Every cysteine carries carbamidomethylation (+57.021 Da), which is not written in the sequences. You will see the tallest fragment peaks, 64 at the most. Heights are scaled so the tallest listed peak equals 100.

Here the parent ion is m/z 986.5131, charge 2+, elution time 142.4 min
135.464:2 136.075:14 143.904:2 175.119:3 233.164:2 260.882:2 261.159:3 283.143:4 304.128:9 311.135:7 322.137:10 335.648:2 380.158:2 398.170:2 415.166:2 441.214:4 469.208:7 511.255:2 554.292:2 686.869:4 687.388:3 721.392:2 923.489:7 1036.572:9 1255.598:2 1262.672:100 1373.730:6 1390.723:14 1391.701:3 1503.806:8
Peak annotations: 175.119 is y1+; 721.392 is y6+; 923.489 is y8+; 1036.572 is y9+; 1262.672 is y11+; 1390.723 is y12+; 1503.806 is y13+; 322.137 is b3+; 469.208 is b4+; 304.128 is b3-H2O+; 233.164 is int. FL-CO; 261.159 is int. FL; 283.143 is int. YF-CO; 311.135 is int. YF; 380.158 is int. SYF-H2O; 398.170 is int. SYF; 511.255 is int. SYFL; 136.075 is immonium Y
Sequence: ASYFLQPELTTSQLAFR (prob. 99%)
Theoretical neutral mass: 1971.0102 Da
Precursor mass error: +0.7 ppm
Backbone bonds with an ion: 8 of 16
Protein match: Nephrocystin-1 (Nphp1, Q9QY53)
Location: 302-318
Protein's organism: Mus musculus
Neutral mass: 1971.012 Da

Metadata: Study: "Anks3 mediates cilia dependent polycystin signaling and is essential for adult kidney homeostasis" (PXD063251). Source species: Mus musculus. Cleaved with trypsin. Source instrument: Q Exactive Plus.